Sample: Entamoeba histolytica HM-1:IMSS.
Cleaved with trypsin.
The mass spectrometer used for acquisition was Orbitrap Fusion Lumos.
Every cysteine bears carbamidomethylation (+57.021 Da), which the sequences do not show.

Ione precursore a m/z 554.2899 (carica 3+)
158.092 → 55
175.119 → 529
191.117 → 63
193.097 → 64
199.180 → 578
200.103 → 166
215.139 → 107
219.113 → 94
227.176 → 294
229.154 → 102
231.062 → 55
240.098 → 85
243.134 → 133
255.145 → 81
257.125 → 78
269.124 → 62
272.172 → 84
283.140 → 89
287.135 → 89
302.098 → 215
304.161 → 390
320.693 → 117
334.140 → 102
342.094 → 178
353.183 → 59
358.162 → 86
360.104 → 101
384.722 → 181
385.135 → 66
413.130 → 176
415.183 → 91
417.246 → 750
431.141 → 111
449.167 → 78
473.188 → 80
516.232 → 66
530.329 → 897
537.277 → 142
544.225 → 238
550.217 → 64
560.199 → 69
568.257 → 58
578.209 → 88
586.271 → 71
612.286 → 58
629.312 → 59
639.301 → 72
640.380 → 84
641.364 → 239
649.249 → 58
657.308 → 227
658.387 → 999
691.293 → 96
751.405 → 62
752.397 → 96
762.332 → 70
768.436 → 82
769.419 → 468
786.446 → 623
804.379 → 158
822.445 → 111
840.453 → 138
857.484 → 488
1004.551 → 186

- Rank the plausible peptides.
  1. ILEDDAFAQQLIER: near certain, 99%

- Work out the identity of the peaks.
  m/z 658.387: y5
m/z 530.329: y4
m/z 417.246: y3
m/z 786.446: y6
m/z 199.180: a2
m/z 175.119: y1
m/z 857.484: y7
m/z 769.419: y6-NH3
m/z 304.161: y2
m/z 227.176: b2
m/z 641.364: y5-NH3
m/z 657.308: b6
m/z 302.098: int(DDA)
m/z 1004.551: y8
m/z 384.722: y6-H2O 2+
m/z 342.094: int(EDD-H2O)
m/z 200.103: int(AQ)
m/z 804.379: b7
m/z 840.453: y7-NH3
m/z 243.134: int(LE)
m/z 320.693: y5-H2O 2+
m/z 431.141: int(EDDA)
m/z 215.139: int(LE-CO)
m/z 334.140: int(DAF)
m/z 360.104: int(EDD)
m/z 219.113: int(AF)
m/z 287.135: y2-NH3
m/z 358.162: int(LED)
m/z 640.380: y5-H2O
m/z 768.436: y6-H2O
m/z 473.188: int(LEDD)
m/z 257.125: int(QQ)
m/z 449.167: int(DDAF)
m/z 639.301: b6-H2O
m/z 586.271: b5
m/z 191.117: int(AF-CO)
m/z 629.312: a6
m/z 568.257: b5-H2O
m/z 158.092: y1-NH3
m/z 231.062: int(DD)

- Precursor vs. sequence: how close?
  The computed m/z is 554.2895; the error is therefore +0.6 ppm.

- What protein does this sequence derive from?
  Glycosyltransferase, putative (EHI_085980, C4M353), residues 384 to 397.

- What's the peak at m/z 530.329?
  What appears at m/z 530.329 is y4, namely the last 4 residues (LIER), charge 1+.

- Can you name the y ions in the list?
  y1, y2, y3, y4, y5, y6, y7 and y8.